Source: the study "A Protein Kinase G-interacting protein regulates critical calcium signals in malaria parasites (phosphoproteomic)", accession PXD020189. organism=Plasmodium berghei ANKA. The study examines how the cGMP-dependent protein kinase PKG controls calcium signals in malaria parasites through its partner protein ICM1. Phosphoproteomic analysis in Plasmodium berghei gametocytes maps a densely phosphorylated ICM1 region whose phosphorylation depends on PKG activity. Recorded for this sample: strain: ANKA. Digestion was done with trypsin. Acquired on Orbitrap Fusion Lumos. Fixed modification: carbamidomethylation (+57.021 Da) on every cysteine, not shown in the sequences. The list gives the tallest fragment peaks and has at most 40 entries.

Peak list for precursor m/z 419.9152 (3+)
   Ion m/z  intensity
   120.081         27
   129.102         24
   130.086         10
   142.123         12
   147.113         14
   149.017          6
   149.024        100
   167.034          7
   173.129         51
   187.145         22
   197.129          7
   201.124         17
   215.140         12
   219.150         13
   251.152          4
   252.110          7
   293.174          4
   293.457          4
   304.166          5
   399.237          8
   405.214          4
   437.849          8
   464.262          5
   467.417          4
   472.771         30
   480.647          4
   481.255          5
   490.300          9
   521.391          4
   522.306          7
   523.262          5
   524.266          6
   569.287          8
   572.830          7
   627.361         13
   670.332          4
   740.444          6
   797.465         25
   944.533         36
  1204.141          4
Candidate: ITVFGLHNTKK
Certainty: high
Modified residues: none
Chemical formula: C58H96N16O15
Monoisotopic mass: 1256.7241 Da
Intensity explained: 65%
Bond coverage: 8 of 10
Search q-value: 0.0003
Source protein: Erythrocyte membrane-associated antigen, putative (PBANKA_0801200, A0A509AI48)
Protein's organism: Plasmodium berghei
Neutral mass: 1256.724 Da
What each peak is: 120.081: imm(F) | 129.102: y1-H2O | 130.086: y1-NH3 | 147.113: y1 | 173.129: internal TV-CO | 187.145: a2 | 197.129: b2-H2O | 201.124: internal TV | 215.140: b2 | 251.152: internal LH | 252.110: internal HN | 304.166: internal VFG | 399.237: y7++ | 405.214: internal TVFG | 464.262: y8-NH3++ | 472.771: y8++ | 481.255: internal HNTK | 490.300: y4 | 522.306: y9++ | 572.830: y10++ | 627.361: y5 | 740.444: y6 | 797.465: y7 | 944.533: y8